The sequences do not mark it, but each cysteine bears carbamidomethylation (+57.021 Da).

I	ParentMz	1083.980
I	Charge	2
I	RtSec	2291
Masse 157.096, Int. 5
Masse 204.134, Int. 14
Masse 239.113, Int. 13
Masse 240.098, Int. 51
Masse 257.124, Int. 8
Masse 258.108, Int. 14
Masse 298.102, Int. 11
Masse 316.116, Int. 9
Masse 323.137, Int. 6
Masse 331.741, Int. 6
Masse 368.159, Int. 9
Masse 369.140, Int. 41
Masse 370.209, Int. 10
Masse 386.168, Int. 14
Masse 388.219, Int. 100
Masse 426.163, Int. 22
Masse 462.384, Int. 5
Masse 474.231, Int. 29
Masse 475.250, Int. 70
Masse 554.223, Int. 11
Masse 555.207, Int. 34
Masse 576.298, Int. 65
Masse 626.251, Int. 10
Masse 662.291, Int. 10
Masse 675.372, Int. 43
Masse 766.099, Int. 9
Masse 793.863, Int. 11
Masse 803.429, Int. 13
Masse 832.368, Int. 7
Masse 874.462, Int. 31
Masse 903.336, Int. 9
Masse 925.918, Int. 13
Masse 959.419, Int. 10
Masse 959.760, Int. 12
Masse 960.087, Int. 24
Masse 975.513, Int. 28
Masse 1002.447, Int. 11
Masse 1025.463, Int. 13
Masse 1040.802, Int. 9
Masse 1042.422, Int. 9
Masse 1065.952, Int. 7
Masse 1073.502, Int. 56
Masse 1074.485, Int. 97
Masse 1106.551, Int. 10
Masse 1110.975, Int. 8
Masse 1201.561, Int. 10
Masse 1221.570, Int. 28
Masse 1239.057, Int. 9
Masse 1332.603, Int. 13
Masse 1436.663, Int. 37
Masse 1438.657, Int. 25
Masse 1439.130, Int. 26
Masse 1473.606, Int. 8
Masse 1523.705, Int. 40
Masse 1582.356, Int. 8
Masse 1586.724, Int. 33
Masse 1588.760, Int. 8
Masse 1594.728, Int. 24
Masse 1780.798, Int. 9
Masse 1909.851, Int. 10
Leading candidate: QQEGEASSQDMTAQVTSPSGK at M+1, fairly high, 90%
Monoisotopic mass: 2164.9543 Da; Precursor neutral mass: 2165.945 Da (M+1 peak); Order not fixed by the main ion series: G4-E5, S8-Q9, P18-S19, G20-K21
Labelled peaks: {"204.134": "y2", "239.113": "b2-H2O", "240.098": "b2-NH3", "257.124": "b2", "258.108": "internal QE", "298.102": "internal EGE-H2O", "316.116": "internal EGE", "368.159": "b3-H2O", "369.140": "b3-NH3", "370.209": "y4-H2O", "386.168": "b3", "388.219": "y4", "426.163": "b4-NH3", "475.250": "y5", "554.223": "b5-H2O", "555.207": "b5-NH3", "576.298": "y6", "626.251": "b6-NH3", "675.372": "y7", "803.429": "y8", "874.462": "y9", "975.513": "y10", "1042.422": "b10-H2O", "1074.485": "parent-H2O^2+", "1106.551": "y11", "1221.570": "y12", "1332.603": "y13-NH3", "1436.663": "y14", "1473.606": "b14-H2O", "1523.705": "y15", "1594.728": "y16", "1780.798": "y18", "1909.851": "y19"}

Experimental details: Organism: Homo sapiens. Recorded for this sample: material: saphenous vein tissue; clinical group: varicose vein; extract: 4 M guanidine hydrochloride extract. The digestion used trypsin. The experiment used HCD for fragmentation.